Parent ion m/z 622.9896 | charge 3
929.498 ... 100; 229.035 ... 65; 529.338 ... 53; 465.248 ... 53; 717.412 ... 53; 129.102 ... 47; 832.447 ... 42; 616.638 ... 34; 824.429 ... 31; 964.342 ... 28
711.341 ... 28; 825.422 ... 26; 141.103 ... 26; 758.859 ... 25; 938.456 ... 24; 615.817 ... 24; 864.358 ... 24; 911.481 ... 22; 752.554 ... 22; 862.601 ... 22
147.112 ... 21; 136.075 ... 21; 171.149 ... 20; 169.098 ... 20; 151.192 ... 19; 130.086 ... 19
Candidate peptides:
- KSHSSPSLNPDTSPITAK: 0.90
Modifications: none; Monoisotopic mass: 1865.9483 Da; Explained intensity: 60%; Backbone bonds with an ion: 8 of 17; Source protein: PH and SEC7 domain-containing protein 3 (PSD3, Q9NYI0); Location: 1008-1025; Measured neutral mass: 1865.947 Da; Order not shown by the fragments: K1-S7, T12-S13, P14-T16
Explained peaks: {"129.102": "y1-H2O", "130.086": "y1-NH3", "147.112": "y1", "465.248": "y9²⁺", "529.338": "y5", "711.341": "b7", "717.412": "y7", "824.429": "b8", "825.422": "b16²⁺", "832.447": "y8", "911.481": "y9-H2O", "929.498": "y9", "938.456": "b9"}

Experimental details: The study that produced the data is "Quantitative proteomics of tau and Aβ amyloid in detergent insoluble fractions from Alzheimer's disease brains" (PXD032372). The sample material stems from Homo sapiens. Digest: trypsin. Instrument: Orbitrap Eclipse (fragmentation by HCD).